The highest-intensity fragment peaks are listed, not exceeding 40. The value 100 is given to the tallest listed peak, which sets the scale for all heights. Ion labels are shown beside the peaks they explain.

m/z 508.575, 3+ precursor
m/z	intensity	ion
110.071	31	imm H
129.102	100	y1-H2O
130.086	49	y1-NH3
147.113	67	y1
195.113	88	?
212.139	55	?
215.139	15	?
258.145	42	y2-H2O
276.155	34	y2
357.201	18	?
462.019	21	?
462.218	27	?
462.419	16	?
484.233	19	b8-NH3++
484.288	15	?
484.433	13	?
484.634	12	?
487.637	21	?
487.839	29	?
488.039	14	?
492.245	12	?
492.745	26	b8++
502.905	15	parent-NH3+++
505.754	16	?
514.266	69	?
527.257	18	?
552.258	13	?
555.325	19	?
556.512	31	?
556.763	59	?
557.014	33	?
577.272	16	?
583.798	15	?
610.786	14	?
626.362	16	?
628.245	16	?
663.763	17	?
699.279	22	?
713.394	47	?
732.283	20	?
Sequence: KLSELEHM[Oxidation]C[Trioxidation]LEK (very low, 30%)
Precursor neutral mass: 1522.703 Da

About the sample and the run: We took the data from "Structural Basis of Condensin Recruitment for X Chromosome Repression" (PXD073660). This one is from Caenorhabditis elegans. Recombinant proteins cross-linked with 0.5 mM BS3, cross-linked bands excised from SDS-PAGE, in-gel trypsin digest; Vanquish Neo with 50 cm µPAC Neo column, 60 min gradient; Orbitrap Ascend DDA, stepped HCD. Sample details: treatment: BS3 cross-linking; dose: 0.5 mM BS3; extract: in-gel trypsin digest of cross-linked bands. Peptides were produced with trypsin as the protease. MS used: Orbitrap Ascend.